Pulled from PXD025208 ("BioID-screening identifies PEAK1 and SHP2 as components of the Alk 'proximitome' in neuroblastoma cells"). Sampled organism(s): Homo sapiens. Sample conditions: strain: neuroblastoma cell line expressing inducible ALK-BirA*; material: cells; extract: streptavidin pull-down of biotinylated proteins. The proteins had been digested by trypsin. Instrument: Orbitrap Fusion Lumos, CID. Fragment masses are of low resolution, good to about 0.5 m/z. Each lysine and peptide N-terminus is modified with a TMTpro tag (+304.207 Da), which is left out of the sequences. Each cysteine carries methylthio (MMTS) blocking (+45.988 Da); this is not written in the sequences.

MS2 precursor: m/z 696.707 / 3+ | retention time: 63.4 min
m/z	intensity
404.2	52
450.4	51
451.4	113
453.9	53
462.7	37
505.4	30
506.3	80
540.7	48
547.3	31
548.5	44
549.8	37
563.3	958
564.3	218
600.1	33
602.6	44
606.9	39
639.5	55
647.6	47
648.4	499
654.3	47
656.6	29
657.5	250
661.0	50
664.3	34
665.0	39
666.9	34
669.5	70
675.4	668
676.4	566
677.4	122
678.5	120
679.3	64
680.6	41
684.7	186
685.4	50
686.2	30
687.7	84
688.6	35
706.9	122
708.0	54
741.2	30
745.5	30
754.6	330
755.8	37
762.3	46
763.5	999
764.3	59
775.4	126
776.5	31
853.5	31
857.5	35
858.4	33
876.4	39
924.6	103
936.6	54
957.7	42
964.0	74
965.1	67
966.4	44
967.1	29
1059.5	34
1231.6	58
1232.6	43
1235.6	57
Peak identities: 563.3 y4 | 676.4 y5 +L | 775.4 y6 +V | 876.4 y7 +T | 1235.6 y11 | 404.2 b1 +V | 853.5 b5 | 924.6 b6 +A | 506.3 b7++ +S | 549.8 b8++ +S | 606.9 b9++ +N | 657.5 b10++ +T | 706.9 b11++ +V | 763.5 b12++ +L | 1059.5 y9-H2O | 648.4 b10-H2O++ | 754.6 b12-H2O++ | 564.3 y4 isotope | 677.4 y5 isotope | 776.5 y6 isotope
Peptide: VFTNSASSNTVLPYQR
Probability: 90%
Other possibilities: none
Elemental formula: C86[13C]7H147N23[15N]2O29 | Cleavages seen: 9 of 15 | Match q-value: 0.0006 | Protein match: Myocardin-related transcription factor B (MRTFB, Q9ULH7) | Protein positions: 791-806 | Precursor neutral mass: 2087.099 Da